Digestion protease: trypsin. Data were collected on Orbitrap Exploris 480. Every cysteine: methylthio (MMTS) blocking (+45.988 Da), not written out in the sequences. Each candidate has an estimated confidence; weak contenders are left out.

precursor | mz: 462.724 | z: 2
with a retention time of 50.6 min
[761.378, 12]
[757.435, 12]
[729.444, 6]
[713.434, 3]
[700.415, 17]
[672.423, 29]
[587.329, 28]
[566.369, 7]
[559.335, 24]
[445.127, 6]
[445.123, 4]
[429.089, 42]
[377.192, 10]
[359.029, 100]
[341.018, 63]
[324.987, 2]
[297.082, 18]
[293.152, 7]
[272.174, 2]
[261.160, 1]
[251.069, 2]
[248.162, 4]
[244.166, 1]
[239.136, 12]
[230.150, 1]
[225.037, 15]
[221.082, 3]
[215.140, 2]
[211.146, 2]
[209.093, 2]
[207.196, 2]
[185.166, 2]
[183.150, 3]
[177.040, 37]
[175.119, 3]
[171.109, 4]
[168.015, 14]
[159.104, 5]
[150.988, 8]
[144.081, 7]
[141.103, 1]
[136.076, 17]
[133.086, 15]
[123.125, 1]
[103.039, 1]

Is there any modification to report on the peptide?
No, none.

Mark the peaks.
168.015 -> y1 | 225.037 -> y2 | 761.378 -> y7 | 377.192 -> b3 | 587.329 -> b5 | 700.415 -> b6 | 757.435 -> b7 | 559.335 -> a5 | 672.423 -> a6 | 729.444 -> a7 | 136.076 -> imm. Y

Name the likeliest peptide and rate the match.
YGRPLLGC
ID confidence: 0.98

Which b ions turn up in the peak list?
b3, b5, b6 and b7.

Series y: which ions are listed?
y1, y2 and y7.

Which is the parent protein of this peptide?
Ribulose bisphosphate carboxylase large chain (rbcL, O03042), residues 165 to 172; it is shared, with other genes numbering 1.